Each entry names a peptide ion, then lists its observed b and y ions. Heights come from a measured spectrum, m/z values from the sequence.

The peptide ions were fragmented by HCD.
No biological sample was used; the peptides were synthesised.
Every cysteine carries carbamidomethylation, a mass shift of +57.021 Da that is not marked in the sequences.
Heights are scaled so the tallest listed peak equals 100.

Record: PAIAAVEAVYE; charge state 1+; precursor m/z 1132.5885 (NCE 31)
169.097[29] <b2>
282.181[46] <b3>
311.124[5] <y2>
353.218[54] <b4>
410.192[2] <y3>
424.255[100] <b5>
523.324[48] <b6>
652.366[54] <b7>
723.404[83] <b8>
822.472[16] <b9>
985.535[2] <b10>

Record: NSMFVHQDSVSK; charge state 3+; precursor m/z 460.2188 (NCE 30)
147.113[24] <y1>
202.082[14] <b2>
234.145[37] <y2>
332.169[2] <y6(2+)>
333.123[2] <b3>
333.213[5] <y3>
400.698[100] <y7(2+)>
420.245[18] <y4>
450.233[45] <y8(2+)>
523.767[81] <y9(2+)>
535.272[24] <y5>
589.287[24] <y10(2+)>
632.803[27] <y11(2+)>
663.331[40] <y6>
800.390[52] <y7>
899.458[14] <y8>
1046.526[7] <y9>

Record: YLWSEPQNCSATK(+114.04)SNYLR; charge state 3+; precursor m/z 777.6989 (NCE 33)
175.119[22] <y1>
277.155[26] <b2>
288.203[10] <y2>
451.266[8] <y3>
463.234[4] <b3>
498.267[8] <y7(2+)>
565.309[15] <y4>
652.341[49] <y5>
657.317[8] <y10(2+)>
778.368[26] <y12(2+)>
826.894[100] <y13(2+)>
894.479[19] <y6>
995.527[31] <y7>
1066.564[27] <y8>
1153.596[39] <y9>
1313.627[29] <y10>
1427.670[40] <y11>
1652.781[7] <y13>

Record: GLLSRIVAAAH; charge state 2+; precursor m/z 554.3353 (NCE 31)
156.077[100] <y1>
171.113[4] <b2>
227.114[18] <y2>
284.197[2] <b3>
298.151[6] <y3>
369.188[7] <y4>
441.282[2] <b9(2+)>
468.257[3] <y5>
469.283[4] <y9(2+)>
527.330[2] <b5>
581.341[1] <y6>
739.482[6] <b7>
810.520[8] <b8>
824.474[3] <y8>
881.557[23] <b9>
937.558[2] <y9>
952.594[72] <b10>

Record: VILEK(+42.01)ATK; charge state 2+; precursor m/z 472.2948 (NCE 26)
147.113[2] <y1>
213.160[25] <b2>
248.160[2] <y2>
319.198[2] <y3>
326.244[1] <b3>
366.219[7] <y6(2+)>
422.761[3] <y7(2+)>
489.303[7] <y4>
618.346[15] <y5>
731.430[100] <y6>
844.514[10] <y7>

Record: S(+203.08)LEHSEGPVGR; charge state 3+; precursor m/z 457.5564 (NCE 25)
175.119[3] <y1>
214.634[2] <y4(2+)>
232.140[18] <y2>
419.712[100] <y8(2+)>
428.262[8] <y4>
484.233[64] <y9(2+)>
485.283[37] <y5>
540.775[18] <y10(2+)>
614.326[28] <y6>
701.358[91] <y7>
838.417[34] <y8>
967.459[21] <y9>

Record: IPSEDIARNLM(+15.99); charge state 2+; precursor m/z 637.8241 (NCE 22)
166.053[10] <y1>
211.144[10] <b2>
542.246[5] <b5>
549.281[10] <y4>
555.301[10] <b10(2+)>
581.282[100] <y10(2+)>
620.318[10] <y5>
733.403[10] <y6>
848.429[10] <y7>
1064.504[19] <y9>
1109.595[10] <b10>

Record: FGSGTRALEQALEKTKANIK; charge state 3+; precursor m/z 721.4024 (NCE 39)
147.113[100] <y1>
205.097[54] <b2>
260.197[29] <y2>
292.129[10] <b3>
374.240[31] <y3>
401.761[10] <y7(2+)>
445.277[43] <y4>
460.235[20] <b9(2+)>
524.265[23] <b10(2+)>
558.343[11] <y10(2+)>
559.783[14] <b11(2+)>
573.372[34] <y5>
606.299[18] <b6>
674.420[68] <y6>
677.337[17] <b7>
790.421[32] <b8>
795.418[13] <b15(2+)>
802.515[27] <y7>
919.463[95] <b9>
931.557[42] <y8>
1044.641[15] <y9>
1047.522[50] <b10>
1115.678[11] <y10>
1118.559[55] <b11>
1231.643[23] <b12>
1360.686[23] <b13>
1488.781[9] <b14>

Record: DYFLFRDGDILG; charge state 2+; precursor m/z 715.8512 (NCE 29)
189.123[28] <y2>
279.098[23] <b2>
426.166[13] <b3>
539.250[3] <b4>
565.251[4] <b9(2+)>
745.384[8] <y7>
842.420[5] <b6>
892.452[21] <y8>
957.446[2] <b7>
1005.536[20] <y9>
1014.468[4] <b8>
1129.495[100] <b9>
1152.605[14] <y10>
1242.579[79] <b10>

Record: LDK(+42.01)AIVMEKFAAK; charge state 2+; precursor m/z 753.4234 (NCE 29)
147.113[20] <y1>
218.150[22] <y2>
229.118[8] <b2>
289.187[14] <y3>
399.224[89] <b3>
436.255[22] <y4>
470.261[92] <b4>
518.797[2] <y9(2+)>
564.350[16] <y5>
583.345[28] <b5>
639.368[62] <y11(2+)>
680.371[2] <b12(2+)>
682.413[11] <b6>
693.393[23] <y6>
696.881[25] <y12(2+)>
813.454[3] <b7>
824.433[58] <y7>
923.502[100] <y8>
942.496[3] <b8>
1036.586[89] <y9>
1107.623[59] <y10>
1217.660[6] <b10>
1277.729[3] <y11>
1288.697[6] <b11>
1359.734[2] <b12>

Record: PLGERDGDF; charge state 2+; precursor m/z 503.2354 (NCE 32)
166.086[7] <y1>
211.144[17] <b2>
268.166[2] <b3>
281.113[1] <y2>
334.672[2] <b6(2+)>
420.696[10] <b8(2+)>
454.709[1] <y8(2+)>
609.263[4] <y5>
725.358[1] <b7>
738.305[3] <y6>
795.327[100] <y7>
840.385[6] <b8>
908.411[62] <y8>

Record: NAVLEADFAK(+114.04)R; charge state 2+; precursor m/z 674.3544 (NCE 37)
175.119[25] <y1>
186.087[56] <b2>
285.156[68] <b3>
398.240[4] <b4>
417.257[6] <y2>
488.294[12] <y3>
635.362[53] <y4>
750.389[25] <y5>
821.426[56] <y6>
950.469[69] <y7>
1063.553[100] <y8>
1162.621[17] <y9>

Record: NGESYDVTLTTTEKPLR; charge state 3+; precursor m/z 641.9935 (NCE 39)
172.072[44] <b2>
175.119[41] <y1>
288.203[4] <y2>
301.114[30] <b3>
372.224[4] <y6(2+)>
385.256[51] <y3>
388.146[3] <b4>
422.748[7] <y7(2+)>
473.272[15] <y8(2+)>
513.351[59] <y4>
529.814[6] <y9(2+)>
580.338[12] <y10(2+)>
629.872[3] <y11(2+)>
687.385[5] <y12(2+)>
743.441[35] <y6>
844.489[65] <y7>
945.536[100] <y8>
1058.620[43] <y9>
1159.668[53] <y10>
1258.737[8] <y11>
1373.763[9] <y12>